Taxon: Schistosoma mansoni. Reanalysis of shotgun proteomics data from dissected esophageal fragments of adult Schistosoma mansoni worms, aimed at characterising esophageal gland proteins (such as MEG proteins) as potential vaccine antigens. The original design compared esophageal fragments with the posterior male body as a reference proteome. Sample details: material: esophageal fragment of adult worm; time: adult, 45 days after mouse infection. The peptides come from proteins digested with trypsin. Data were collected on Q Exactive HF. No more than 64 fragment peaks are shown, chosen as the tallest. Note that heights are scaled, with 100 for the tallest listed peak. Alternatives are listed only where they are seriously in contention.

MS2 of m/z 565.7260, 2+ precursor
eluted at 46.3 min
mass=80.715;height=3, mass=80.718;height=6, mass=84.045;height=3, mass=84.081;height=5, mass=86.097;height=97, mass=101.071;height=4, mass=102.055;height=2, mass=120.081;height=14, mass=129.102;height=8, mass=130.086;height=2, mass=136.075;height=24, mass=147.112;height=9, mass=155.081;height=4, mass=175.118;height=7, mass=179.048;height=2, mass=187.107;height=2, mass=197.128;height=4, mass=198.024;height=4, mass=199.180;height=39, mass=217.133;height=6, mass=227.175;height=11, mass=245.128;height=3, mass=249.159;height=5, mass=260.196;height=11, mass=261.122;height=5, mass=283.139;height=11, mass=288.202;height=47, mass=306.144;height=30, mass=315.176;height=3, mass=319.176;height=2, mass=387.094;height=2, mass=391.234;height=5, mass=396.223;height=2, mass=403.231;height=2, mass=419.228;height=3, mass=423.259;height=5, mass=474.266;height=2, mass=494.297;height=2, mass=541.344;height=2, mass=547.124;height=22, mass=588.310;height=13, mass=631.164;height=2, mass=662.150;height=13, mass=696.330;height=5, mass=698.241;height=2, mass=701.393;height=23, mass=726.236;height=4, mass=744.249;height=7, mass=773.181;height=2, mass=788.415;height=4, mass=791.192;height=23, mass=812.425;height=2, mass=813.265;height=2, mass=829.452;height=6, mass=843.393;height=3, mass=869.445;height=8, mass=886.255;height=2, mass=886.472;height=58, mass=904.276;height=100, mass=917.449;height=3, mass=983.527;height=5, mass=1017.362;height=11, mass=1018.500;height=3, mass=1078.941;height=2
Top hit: IIIEDC(+57.02)GEC(+57.02), carrying a sodium ion in place of a proton (+21.982 Da) at an undetermined site
How sure: 0.90
Lower-ranked matches: none
Source protein: Peptidyl-prolyl cis-trans isomerase (Q26565) | Location: 153-161 | Measured neutral mass: 1129.437 Da
Annotated peaks: 179.048 is y1; 387.094 is y3; 547.124 is y4; 662.150 is y5; 791.192 is y6; 904.276 is y7; 1017.362 is y8; 227.175 is b2; 773.181 is y6-H2O; 199.180 is a2; 84.045 is immonium E-H2O; 86.097 is immonium L/I; 102.055 is immonium E